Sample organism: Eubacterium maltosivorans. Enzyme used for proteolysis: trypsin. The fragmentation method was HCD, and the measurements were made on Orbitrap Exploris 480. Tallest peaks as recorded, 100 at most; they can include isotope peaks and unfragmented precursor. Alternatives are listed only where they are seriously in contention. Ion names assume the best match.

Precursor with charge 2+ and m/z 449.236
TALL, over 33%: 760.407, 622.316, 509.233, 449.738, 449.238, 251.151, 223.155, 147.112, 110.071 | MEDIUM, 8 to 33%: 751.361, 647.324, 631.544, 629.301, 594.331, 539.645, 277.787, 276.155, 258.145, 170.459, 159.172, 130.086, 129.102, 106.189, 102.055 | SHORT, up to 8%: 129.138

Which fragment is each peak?
mz,ion
147.112,y1
276.155,y2
647.324,y5
760.407,y6
251.151,b2
509.233,b4
622.316,b5
751.361,b6
129.102,y1-H2O
130.086,y1-NH3
258.145,y2-H2O
223.155,a2
449.238,precursor²⁺
102.055,imm(E)
110.071,imm(H)
449.738,precursor²⁺+i

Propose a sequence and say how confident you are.
HLEEIEK (0.98)

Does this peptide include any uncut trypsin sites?
It has none.